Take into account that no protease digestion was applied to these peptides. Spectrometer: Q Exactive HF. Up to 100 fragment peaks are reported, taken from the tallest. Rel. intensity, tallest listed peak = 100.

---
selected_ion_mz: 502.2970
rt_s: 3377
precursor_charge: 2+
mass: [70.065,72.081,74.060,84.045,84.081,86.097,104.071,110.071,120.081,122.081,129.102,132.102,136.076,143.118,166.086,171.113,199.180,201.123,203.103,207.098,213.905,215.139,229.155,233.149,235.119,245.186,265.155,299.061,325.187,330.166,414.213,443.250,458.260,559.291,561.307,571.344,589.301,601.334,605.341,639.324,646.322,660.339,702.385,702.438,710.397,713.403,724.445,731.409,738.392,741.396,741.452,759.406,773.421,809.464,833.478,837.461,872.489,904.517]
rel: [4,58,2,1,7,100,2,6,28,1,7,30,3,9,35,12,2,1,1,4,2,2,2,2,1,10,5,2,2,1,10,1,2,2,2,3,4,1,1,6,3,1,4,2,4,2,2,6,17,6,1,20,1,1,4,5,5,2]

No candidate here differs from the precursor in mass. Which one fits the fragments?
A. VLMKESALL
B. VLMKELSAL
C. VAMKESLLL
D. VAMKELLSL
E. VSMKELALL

C, namely VAMKESLLL. Per candidate, the matched b and y ions number 6 for A, 4 for B, 10 for C, 7 for D and 5 for E.

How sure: 0.99
Ions assigned: 132.102 is y1, 245.186 is y2, 702.438 is y6, 833.478 is y7, 904.517 is y8, 171.113 is b2, 559.291 is b5, 646.322 is b6, 759.406 is b7, 872.489 is b8, 741.396 is b7-H2O, 143.118 is a2, 731.409 is a7, 201.123 is int SL, 330.166 is int ESL, 443.250 is int ESLL, 458.260 is int KESL, 72.081 is immonium V, 84.045 is immonium E-H2O, 84.081 is immonium K-NH3, 86.097 is immonium L/I